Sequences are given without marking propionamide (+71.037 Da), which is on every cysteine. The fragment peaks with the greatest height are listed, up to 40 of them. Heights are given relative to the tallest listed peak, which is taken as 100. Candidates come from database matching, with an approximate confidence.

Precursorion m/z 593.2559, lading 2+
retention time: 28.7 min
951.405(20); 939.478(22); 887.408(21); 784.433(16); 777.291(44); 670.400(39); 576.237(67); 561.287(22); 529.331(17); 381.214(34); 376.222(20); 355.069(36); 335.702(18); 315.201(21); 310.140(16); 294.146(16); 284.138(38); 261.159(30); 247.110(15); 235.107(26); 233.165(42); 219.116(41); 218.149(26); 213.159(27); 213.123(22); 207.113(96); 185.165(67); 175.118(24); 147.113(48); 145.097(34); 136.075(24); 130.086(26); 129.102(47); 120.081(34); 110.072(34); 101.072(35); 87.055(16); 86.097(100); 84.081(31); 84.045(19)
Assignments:
E-18 immonium 84.045
K-17 immonium 84.081
L/I immonium 86.097
Q immonium 101.072
F immonium 120.081
y1-18 129.102
y1-17 130.086
y1 147.113
a2 207.113
b2 235.107
y2 294.146
y8-64 887.408
y8 951.405
Putative peptide: SFGQDDIEM[Oxidation]K [strong]
Precursor error: -4.0 ppm | Explained intensity: 39% | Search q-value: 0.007 | Protein match: Rhophilin-2 (RHPN2, A4FUC9) | Position in protein: 580-589

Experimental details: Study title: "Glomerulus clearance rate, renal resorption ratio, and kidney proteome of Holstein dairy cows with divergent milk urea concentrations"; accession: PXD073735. Sample: Bos taurus. The sample: strain: German Holstein; material: kidney cortex and medulla; medium: total mixed ration, 15% crude protein. Proteolysis: trypsin. Note that the instrument was Q Exactive HF.